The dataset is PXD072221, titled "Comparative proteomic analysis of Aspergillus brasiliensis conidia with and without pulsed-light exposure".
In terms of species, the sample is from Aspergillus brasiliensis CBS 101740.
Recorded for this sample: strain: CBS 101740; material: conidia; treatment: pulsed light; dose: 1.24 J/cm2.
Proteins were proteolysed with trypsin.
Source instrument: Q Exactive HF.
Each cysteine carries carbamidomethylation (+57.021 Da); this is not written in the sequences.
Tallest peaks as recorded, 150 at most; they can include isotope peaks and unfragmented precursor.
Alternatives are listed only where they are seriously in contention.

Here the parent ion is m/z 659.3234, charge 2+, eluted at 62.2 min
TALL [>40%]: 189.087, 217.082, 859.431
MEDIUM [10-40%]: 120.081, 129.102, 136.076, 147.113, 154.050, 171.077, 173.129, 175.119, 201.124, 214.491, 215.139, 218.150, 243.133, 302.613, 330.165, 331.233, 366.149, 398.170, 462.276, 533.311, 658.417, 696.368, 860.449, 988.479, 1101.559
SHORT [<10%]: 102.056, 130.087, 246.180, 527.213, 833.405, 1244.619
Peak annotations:
- 102.056: imm E
- 129.102: y1-H2O
- 130.087: y1-NH3
- 136.076: imm Y
- 147.113: y1
- 189.087: a2
- 201.124: y2-NH3
- 215.139: internal-EL-CO
- 217.082: b2
- 218.150: y2
- 243.133: internal-EL
- 330.165: b3
- 331.233: y3
- 366.149: internal-YAM
- 398.170: internal-YYA
- 462.276: y4
- 527.213: internal-EYYA
- 533.311: y5
- 696.368: y6
- 859.431: y7
- 988.479: y8
- 1101.559: y9
Proposed peptides:
1. SELEYYAMLAK: almost certain, 99%
Formula: C60H92N12O19S
Theoretical neutral mass: 1316.6322 Da
Precursor mass error: +0.0 ppm
From protein: Ribosomal protein eL8/eL30/eS12/Gadd45 domain-containing protein (ASPBRDRAFT_186548, A0A1L9U6N6)
Organism: Aspergillus brasiliensis
Neutral mass: 1316.632 Da
Order not fixed by the main ion series: S1-E2